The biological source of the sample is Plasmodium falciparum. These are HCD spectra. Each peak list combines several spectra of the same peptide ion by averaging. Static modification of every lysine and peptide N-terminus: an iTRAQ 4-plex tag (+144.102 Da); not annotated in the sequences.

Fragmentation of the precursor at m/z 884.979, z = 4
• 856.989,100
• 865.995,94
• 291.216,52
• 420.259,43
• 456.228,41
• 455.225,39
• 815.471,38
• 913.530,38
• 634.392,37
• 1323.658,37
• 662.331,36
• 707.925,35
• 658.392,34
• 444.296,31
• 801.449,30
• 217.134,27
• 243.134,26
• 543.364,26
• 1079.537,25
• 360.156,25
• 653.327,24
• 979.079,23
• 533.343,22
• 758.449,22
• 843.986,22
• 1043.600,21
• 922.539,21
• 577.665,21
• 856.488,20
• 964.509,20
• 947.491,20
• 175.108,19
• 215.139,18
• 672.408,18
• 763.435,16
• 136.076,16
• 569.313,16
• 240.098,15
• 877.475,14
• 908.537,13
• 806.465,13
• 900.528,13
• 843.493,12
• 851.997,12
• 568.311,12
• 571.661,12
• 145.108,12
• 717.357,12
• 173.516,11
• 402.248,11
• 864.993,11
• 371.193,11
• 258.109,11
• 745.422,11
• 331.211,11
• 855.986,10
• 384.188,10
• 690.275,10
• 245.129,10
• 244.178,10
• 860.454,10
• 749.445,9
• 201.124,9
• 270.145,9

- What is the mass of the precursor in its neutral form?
  Applying (m/z − 1.00728) × 4 yields 3535.887 Da.

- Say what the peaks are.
    145.108 cleaved tag
  201.124 int(SI)
  215.139 int(TI)
  217.134 int(PF-28)
  240.098 int(EQ-18)
  243.134 int(EI)
  244.178 b1
  245.129 int(PF)
  258.109 int(EQ)
  291.216 y1
  331.211 b2
  360.156 int(PFD)
  371.193 int(LEQ)
  402.248 y2-18
  420.259 y2
  444.296 b3
  533.343 y3
  543.364 b4
  634.392 y4
  653.327 y10-18^2
  658.392 b9^2
  662.331 y10^2
  672.408 b5
  690.275 int(PFDSNE)
  707.925 b10^2
  717.357 y11-18^2
  745.422 y5-18
  749.445 b11-18^2
  758.449 b11^2
  763.435 y5
  801.449 b6
  806.465 b12-18^2
  815.471 b12^2
  856.989 b13-18^2
  860.454 y6-17
  865.995 b13^2
  877.475 y6
  913.530 b14-18^2
  922.539 b14^2
  947.491 y7-17
  964.509 y7
  979.079 b15^2
  1079.537 y8
  1323.658 y10

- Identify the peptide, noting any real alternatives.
  VSIVEEIEKVTNTILEQPFDSNETIEK (confident)

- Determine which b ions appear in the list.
  b1, b2, b3, b4, b5, b6, b9, b10, b11, b12, b13, b14 and b15.

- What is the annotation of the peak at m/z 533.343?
  Identity of m/z 533.343: y3 - the last 3 residues (IEK), charge 1+.